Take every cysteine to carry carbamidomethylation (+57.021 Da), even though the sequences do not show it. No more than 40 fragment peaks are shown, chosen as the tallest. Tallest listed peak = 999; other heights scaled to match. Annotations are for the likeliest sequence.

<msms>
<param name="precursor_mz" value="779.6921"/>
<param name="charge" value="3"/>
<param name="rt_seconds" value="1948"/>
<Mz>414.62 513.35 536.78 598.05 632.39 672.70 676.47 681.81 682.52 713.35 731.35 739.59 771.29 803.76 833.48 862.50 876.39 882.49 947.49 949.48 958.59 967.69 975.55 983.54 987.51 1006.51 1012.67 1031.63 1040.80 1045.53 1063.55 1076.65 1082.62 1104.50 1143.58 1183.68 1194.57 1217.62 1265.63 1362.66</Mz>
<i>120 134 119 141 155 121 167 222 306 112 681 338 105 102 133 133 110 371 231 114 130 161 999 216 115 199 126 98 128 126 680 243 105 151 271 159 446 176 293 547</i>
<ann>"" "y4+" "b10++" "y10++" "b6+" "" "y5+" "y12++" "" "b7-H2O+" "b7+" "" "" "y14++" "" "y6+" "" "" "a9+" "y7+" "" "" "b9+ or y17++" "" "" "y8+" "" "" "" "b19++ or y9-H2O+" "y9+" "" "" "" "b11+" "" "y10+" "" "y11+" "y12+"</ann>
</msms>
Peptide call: KDGSDEVPFPAMGGSWYHQTK
Match confidence: very strong
Other possibilities: none
Theoretical neutral mass: 2336.0532 Da
Backbone bonds with an ion: 11 of 20
Neutral mass: 2336.054 Da
Residues the ladder does not order: K1-E6, P8-F9, H18-K21

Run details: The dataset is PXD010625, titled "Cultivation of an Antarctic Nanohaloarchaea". Sample details: run type: fraction series; organism: Candidatus Nanohaloarchaeum antarcticus with Halorubrum lacusprofundi (enrichment co-culture); material: cells (whole cell protein extract); extract: SDS-PAGE gel slice, in-gel trypsin digest; fraction: gel slice below 52 kDa. Digestion protease: trypsin. Mass spectrometer: Orbitrap Fusion Lumos. Fragments were measured at unit resolution, so match them within 0.5 m/z.